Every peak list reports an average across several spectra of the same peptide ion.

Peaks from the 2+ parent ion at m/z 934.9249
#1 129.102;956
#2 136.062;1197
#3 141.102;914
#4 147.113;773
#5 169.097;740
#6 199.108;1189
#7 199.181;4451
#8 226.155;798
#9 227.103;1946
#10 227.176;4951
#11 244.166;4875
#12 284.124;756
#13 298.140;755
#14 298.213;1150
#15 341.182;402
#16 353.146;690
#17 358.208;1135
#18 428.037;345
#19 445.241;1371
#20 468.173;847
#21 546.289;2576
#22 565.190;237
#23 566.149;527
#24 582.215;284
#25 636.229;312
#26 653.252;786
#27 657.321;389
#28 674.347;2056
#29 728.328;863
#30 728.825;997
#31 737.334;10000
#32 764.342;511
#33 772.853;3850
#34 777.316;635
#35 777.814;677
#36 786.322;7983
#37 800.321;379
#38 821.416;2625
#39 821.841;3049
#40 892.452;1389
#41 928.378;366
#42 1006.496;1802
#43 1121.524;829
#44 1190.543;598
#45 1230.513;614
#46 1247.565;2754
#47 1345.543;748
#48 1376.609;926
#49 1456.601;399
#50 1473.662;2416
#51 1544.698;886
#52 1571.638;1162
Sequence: IIAPEGS[Phospho]DNAFQTSNPK (confidence 99%)
Formula: C77H122N21O31P | Monoisotopic mass: 1867.8353 Da | Matched intensity: 89% | Backbone bonds with an ion: 13 of 16 | Taxon: Escherichia coli | Order not fixed by the main ion series: P4-E5, G6-S7
Assigned peaks: 129.102 -> y1-H2O+ | 141.102 -> internal AP-CO | 147.113 -> y1+ | 169.097 -> internal AP | 199.108 -> internal PE-CO | 199.181 -> a2+ | 226.155 -> y2-H2O+ | 227.103 -> internal PE | 227.176 -> b2+ | 244.166 -> y2+ | 284.124 -> internal PEG | 298.140 -> internal APE | 298.213 -> b3+ | 341.182 -> y3-NH3+ | 358.208 -> y3+ | 445.241 -> y4+ | 546.289 -> y5+ | 566.149 -> internal PEGS[Phospho]D | 657.321 -> y6-NH3+ | 674.347 -> y6+ | 737.334 -> y14-H3PO4++ | 772.853 -> y15-H3PO4++ | 777.316 -> y14-H2O++ | 777.814 -> y14-NH3++ | 786.322 -> y14++ | 821.416 -> y7+ | 821.841 -> y15++ | 892.452 -> y8+ | 1006.496 -> y9+ | 1121.524 -> y10+ | 1190.543 -> y11-H3PO4+ | 1247.565 -> y12-H3PO4+ | 1345.543 -> y12+ | 1376.609 -> y13-H3PO4+ | 1473.662 -> y14-H3PO4+ | 1544.698 -> y15-H3PO4+ | 1571.638 -> y14+

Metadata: Taxonomy: Escherichia coli. Fragmentation = HCD.